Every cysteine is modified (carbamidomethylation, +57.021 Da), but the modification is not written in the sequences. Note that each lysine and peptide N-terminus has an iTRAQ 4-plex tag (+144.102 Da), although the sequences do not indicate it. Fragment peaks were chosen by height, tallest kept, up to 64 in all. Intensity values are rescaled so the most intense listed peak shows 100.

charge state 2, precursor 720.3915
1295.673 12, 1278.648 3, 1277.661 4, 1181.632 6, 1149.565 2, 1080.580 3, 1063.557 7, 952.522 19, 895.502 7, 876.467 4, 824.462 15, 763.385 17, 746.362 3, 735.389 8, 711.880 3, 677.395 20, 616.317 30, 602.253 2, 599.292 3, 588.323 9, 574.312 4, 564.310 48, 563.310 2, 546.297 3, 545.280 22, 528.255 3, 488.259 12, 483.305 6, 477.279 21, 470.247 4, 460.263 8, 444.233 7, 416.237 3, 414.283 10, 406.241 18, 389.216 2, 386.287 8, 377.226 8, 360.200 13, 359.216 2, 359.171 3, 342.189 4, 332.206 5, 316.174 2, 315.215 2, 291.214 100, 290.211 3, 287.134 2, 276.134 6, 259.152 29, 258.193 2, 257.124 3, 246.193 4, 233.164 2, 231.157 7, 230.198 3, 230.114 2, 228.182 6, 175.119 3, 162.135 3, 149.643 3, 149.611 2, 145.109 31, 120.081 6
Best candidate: NTQGAFISADK
ID confidence: high
Mods: only the fixed ones
Precursor error: +1.7 ppm
Share of listed intensity explained: 82%
Precursor neutral mass: 1438.768 Da
Stretches of unproven order: none
Peak labels: Imm-F at 120.081 | cleaved tag at 145.109 | internal TQ at 230.114 | a1 at 231.157 | internal QGA at 257.124 | b1 at 259.152 | internal GAF at 276.134 | internal TQG at 287.134 | y1 at 291.214 | a2 at 332.206 | b2-H2O at 342.189 | b2 at 360.200 | y2-NH3 at 389.216 | y2 at 406.241 | a3 at 460.263 | b3-H2O at 470.247 | y3 at 477.279 | b3 at 488.259 | b4-NH3 at 528.255 | b4 at 545.280 | y4-H2O at 546.297 | y4 at 564.310 | a5 at 588.323 | b5-NH3 at 599.292 | b5 at 616.317 | y5 at 677.395 | precursor-NH3++ at 711.880 | a6 at 735.389 | b6-NH3 at 746.362 | b6 at 763.385 | y6 at 824.462 | b7 at 876.467 | y7 at 895.502 | y8 at 952.522 | y9-NH3 at 1063.557 | y9 at 1080.580 | b10 at 1149.565 | y10 at 1181.632

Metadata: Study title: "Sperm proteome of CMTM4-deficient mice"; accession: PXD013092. Taxon: Mus musculus. The sample: material: sperm; itraq mix: Cmtm4 knockout and wild type. The digestion used trypsin. Recorded on Q Exactive.